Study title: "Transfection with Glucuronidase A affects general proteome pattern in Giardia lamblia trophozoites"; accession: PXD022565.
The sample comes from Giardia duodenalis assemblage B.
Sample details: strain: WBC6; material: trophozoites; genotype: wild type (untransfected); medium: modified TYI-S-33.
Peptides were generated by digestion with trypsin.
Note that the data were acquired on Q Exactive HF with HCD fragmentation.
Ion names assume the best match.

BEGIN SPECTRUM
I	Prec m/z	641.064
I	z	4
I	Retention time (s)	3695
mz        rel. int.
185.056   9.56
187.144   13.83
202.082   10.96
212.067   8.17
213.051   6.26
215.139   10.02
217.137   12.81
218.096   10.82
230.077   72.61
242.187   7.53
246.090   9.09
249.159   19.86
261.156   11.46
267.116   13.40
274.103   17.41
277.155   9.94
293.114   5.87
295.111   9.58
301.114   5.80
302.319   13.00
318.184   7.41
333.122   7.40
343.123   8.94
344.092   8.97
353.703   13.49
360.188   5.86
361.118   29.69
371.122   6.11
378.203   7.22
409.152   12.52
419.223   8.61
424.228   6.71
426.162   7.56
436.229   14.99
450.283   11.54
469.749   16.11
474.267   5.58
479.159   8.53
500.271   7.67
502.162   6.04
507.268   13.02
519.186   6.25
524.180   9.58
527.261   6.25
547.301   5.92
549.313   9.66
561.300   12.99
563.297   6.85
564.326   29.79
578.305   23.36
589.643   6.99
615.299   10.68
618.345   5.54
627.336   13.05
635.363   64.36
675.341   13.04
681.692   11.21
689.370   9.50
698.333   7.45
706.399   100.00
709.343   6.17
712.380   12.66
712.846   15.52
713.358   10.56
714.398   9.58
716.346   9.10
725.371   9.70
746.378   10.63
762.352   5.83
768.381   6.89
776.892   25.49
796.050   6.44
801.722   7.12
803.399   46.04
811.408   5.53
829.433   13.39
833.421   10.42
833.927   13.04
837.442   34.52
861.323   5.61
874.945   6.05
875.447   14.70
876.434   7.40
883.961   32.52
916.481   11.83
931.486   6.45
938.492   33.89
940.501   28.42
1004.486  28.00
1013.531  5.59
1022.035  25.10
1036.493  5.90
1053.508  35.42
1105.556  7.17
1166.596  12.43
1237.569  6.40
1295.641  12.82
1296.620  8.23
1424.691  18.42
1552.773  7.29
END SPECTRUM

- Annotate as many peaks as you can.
  450.283 y3, 564.326 y4, 635.363 y5, 318.184 y5++, 706.399 y6, 353.703 y6++, 837.442 y7, 419.223 y7++, 938.492 y8, 469.749 y8++, 1053.508 y9, 527.261 y9++, 1166.596 y10, 1295.641 y11, 1424.691 y12, 712.846 y12++, 1552.773 y13, 776.892 y13++, 883.961 y15++, 589.643 y15+++, 940.501 y16++, 627.336 y16+++, 1022.035 y17++, 681.692 y17+++, 725.371 y18+++, 801.722 y20+++, 274.103 b3, 519.186 b5, 698.333 b12++, 547.301 y4-NH3, 689.370 y6-NH3, 1036.493 y9-NH3, 768.381 y13-NH3++, 874.945 y15-H2O++, 875.447 y15-NH3++, 931.486 y16-H2O++, 1013.531 y17-NH3++, 371.122 b4-NH3, 502.162 b5-NH3, 187.144 int LT-CO, 202.082 int DN-CO, 215.139 int LT, 218.096 int NM-CO, 230.077 int DN, 242.187 int IK, 246.090 int NM, 249.159 int YL-CO, 267.116 int MY-CO, 277.155 int YL, 295.111 int MY, 301.114 int ADN, 361.118 int DNM, 378.203 int YLT, 409.152 int NMY, 500.271 int IKEE, 524.180 int DNMY

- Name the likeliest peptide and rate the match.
  SADNMYLTIKEEIDTMAANFRK
Est. probability: 0.99

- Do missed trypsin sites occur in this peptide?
  The missed-cleavage count is 2, with no cut after K10 and R21.

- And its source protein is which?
  Beta-giardin (QR46_3382, A0A132NR71), residues 104 to 125 (other genes whose proteins hold it: 5).

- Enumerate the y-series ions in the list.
  y3, y4, y5, y6, y7, y8, y9, y10, y11, y12, y13, y15, y16, y17, y18 and y20.